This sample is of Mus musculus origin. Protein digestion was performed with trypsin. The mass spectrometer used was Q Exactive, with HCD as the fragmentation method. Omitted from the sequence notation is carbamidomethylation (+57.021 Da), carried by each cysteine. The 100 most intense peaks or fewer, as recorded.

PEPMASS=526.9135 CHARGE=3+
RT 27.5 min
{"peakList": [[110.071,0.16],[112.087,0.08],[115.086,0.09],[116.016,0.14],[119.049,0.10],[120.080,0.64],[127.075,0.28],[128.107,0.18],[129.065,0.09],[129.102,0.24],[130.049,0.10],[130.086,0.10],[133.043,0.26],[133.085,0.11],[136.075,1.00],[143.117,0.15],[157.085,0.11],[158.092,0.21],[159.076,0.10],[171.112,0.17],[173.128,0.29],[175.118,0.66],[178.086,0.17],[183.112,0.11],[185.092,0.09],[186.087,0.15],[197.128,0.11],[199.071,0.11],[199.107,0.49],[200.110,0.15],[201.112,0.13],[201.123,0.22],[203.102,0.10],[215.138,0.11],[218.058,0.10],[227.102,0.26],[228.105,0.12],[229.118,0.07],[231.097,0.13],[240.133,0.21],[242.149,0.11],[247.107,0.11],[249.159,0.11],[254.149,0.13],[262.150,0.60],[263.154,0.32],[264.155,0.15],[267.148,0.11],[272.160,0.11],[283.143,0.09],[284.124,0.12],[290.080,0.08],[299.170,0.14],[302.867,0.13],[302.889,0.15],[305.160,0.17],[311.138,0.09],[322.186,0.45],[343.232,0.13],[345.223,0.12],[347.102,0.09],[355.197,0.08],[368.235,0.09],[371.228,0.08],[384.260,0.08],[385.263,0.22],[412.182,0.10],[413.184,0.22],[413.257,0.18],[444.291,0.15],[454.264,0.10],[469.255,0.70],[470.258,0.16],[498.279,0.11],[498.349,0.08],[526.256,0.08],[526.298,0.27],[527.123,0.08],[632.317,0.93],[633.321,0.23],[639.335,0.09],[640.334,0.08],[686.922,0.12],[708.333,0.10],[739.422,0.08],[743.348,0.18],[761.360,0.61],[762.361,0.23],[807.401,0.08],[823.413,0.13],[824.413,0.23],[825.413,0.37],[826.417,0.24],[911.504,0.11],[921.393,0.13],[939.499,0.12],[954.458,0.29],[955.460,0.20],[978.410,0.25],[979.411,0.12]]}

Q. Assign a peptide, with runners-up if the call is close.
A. VTGLTEGCEYFFR
Certainty: almost certain, 99%

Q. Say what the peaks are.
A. Imm-R-NH3 112.087 | Imm-F 120.080 | Imm-C(cam) 133.043 | Imm-Y 136.075 | y1-NH3 158.092 | a2 173.128 | y1 175.118 | b2-H2O 183.112 | b2 201.123 | b3-H2O 240.133 | internal TGL-H2O 254.149 | internal TGL 272.160 | y2-NH3 305.160 | y2 322.186 | a4 343.232 | internal EGC 347.102 | b4 371.228 | b5-H2O 454.264 | y3 469.255 | y3 iso1 470.258 | y4 632.317 | y4 iso1 633.321 | y5-H2O 743.348 | y5 761.360 | y5 iso1 762.361 | y6 921.393 | y7 978.410 | y7 iso1 979.411